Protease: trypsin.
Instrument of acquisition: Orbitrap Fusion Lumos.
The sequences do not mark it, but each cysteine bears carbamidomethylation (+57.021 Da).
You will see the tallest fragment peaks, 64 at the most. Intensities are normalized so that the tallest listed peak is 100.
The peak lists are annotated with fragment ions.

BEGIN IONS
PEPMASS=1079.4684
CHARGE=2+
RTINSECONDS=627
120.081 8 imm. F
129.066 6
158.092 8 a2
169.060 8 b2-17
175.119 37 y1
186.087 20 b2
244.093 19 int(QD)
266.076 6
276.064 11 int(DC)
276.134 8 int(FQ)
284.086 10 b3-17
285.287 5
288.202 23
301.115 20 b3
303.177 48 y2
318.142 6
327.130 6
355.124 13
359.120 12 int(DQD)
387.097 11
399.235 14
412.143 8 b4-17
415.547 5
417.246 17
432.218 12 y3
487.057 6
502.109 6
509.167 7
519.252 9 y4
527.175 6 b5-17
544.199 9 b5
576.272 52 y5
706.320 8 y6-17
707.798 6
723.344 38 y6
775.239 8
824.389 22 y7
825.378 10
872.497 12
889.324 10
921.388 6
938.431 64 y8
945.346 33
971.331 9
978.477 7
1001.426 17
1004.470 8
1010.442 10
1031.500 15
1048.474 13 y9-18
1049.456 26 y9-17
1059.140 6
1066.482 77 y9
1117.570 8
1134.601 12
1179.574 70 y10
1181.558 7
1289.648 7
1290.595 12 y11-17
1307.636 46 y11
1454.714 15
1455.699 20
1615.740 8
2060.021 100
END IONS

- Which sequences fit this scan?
  GQDQDCFQLQNTFGSEQR (99%)